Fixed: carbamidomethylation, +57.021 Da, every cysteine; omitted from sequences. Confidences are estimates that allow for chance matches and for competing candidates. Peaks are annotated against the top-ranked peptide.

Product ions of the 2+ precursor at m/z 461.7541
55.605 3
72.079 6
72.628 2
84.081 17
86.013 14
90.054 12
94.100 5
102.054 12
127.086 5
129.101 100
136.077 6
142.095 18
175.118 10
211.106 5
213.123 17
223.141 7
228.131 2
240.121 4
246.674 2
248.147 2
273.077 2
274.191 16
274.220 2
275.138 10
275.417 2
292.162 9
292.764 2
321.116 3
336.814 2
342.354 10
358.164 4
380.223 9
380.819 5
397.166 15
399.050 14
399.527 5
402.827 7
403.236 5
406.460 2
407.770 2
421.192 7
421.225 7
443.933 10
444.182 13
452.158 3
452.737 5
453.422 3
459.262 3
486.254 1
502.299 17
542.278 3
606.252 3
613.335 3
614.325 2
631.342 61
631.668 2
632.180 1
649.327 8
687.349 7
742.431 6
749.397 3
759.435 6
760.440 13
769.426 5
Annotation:
* 175.12 = y1 +R
* 274.19 = y2 +V
* 403.24 = y3 +E
* 502.30 = y4 +V
* 631.34 = y5 +E
* 759.44 = y6 +K
* 380.22 = y6^2
* 292.16 = b2 +YK
* 649.33 = b5 +EVE
* 613.34 = y5-H2O
* 614.33 = y5-NH3
* 275.14 = b2-NH3
* 358.16 = int(EVE)
* 486.25 = int(KEVE)
* 72.08 = imm V
* 84.08 = imm K-NH3
* 102.05 = imm E
* 136.08 = imm Y
Peptide: YKEVEVR
Certainty: firm, 99%
Explained intensity: 35%; Species: Haloferax mediterranei; Observed mass: 921.494 Da; Stretches of unproven order: none

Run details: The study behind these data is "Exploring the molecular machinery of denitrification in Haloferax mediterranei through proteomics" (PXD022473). The sample comes from Haloferax mediterranei ATCC 33500. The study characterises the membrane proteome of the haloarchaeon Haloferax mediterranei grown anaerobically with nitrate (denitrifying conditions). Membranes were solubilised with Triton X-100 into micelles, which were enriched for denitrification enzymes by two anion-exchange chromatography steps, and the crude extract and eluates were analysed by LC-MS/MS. Protease used: trypsin. The technique used to fragment the peptides was CID.